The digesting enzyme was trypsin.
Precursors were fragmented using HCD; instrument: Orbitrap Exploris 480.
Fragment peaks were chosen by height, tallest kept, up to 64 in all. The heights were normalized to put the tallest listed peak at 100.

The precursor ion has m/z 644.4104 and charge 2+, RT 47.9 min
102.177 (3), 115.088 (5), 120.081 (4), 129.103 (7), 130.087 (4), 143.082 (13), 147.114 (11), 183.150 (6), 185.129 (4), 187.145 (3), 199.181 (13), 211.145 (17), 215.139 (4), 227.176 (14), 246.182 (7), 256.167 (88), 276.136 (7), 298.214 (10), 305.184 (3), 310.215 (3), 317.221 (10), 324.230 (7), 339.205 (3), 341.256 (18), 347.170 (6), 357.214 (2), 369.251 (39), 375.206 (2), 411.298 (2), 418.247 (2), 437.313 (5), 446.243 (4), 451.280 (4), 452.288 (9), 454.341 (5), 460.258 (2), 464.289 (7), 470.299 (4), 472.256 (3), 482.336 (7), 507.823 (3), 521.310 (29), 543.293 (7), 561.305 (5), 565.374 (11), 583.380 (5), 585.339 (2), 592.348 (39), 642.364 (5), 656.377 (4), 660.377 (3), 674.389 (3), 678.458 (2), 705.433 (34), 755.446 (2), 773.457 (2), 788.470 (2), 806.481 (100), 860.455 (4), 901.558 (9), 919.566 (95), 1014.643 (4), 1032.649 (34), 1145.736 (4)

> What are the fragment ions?
147.114 is y1, 246.182 is y2, 317.221 is y3, 464.289 is y4, 521.310 is y5, 592.348 is y6, 705.433 is y7, 806.481 is y8, 919.566 is y9, 1032.649 is y10, 1145.736 is y11, 143.082 is b2, 256.167 is b3, 369.251 is b4, 482.336 is b5, 583.380 is b6, 129.103 is y1-H2O, 130.087 is y1-NH3, 788.470 is y8-H2O, 901.558 is y9-H2O, 451.280 is y9-H2O^2+, 1014.643 is y10-H2O, 507.823 is y10-H2O^2+, 565.374 is b6-H2O, 678.458 is b7-H2O, 115.088 is a2, 341.256 is a4, 454.341 is a5, 185.129 is internal-AL, 187.145 is internal-LT-CO, 199.181 is internal-LL-CO, 215.139 is internal-LT, 227.176 is internal-LL, 276.136 is internal-AGF, 298.214 is internal-ALL, 347.170 is internal-AGFA, 375.206 is internal-GFAV, 411.298 is internal-ALLL, 120.081 is imm. F

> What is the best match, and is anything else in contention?
AALLLTLAGFAVK
Confidence in the match: very high